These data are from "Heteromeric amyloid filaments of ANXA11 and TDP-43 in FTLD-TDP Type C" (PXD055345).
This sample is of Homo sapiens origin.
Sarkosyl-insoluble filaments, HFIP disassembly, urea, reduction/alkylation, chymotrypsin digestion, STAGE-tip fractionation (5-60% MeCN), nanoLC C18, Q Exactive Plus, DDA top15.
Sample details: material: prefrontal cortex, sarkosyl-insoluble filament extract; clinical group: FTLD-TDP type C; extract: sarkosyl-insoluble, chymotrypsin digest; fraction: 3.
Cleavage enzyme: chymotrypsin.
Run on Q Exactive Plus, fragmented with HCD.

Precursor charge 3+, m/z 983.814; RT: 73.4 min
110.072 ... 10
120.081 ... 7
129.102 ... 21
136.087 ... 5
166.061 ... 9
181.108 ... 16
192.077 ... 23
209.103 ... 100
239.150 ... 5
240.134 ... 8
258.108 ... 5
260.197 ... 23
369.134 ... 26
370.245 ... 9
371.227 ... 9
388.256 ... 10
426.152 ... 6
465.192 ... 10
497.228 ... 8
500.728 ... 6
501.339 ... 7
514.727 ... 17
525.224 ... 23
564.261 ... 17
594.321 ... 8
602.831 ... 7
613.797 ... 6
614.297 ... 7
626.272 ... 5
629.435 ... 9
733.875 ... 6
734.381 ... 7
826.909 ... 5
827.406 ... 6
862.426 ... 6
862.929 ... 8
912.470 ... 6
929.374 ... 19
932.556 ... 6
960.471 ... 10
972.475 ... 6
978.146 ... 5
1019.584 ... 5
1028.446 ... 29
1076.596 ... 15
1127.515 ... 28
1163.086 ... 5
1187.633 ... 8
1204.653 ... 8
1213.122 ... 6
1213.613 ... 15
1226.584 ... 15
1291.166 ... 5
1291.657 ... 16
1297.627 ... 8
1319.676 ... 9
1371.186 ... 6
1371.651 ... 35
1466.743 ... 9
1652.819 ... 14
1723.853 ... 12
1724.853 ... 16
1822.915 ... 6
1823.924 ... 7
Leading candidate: AHC[Carbamidomethyl]GVTTSDVVVAGEFDQGSSSEKIQKL, almost certain, 99%
Modifications: carbamidomethylation on C3
Elemental formula: C124H201N35O46S
Monoisotopic mass: 2948.4186 Da
Protein: Chymotrypsinogen A (P00766)
Taxon: Bos taurus
Peptide ends: one end was not made by the enzyme
Identified fragments: imm(H) (110.072), imm(F) (120.081), a2 (181.108), b2 (209.103), internal-AGE (258.108), y2 (260.197), b3 (369.134), y3-H2O (370.245), y3-NH3 (371.227), y3 (388.256), b4 (426.152), b9++ (465.192), a5 (497.228), y4 (501.339), b10++ (514.727), b5 (525.224), b11++ (564.261), y11-NH3++ (594.321), y11++ (602.831), b12++ (613.797), b12++ 13C (614.297), b6 (626.272), y5 (629.435), y13++ (733.875), y13++ 13C (734.381), y15++ (826.909), y15++ 13C (827.406), y16++ (862.426), y16++ 13C (862.929), b9 (929.374), parent-NH3+++ (978.146), y9 (1019.584), b10 (1028.446), y10 (1076.596), b11 (1127.515), y11-NH3 (1187.633), y11 (1204.653), b12 (1226.584), y25++ (1291.166), b13 (1297.627), y12 (1319.676), y13 (1466.743), y15 (1652.819), y16 (1723.853), y16 13C (1724.853), y17 (1822.915), y17 13C (1823.924)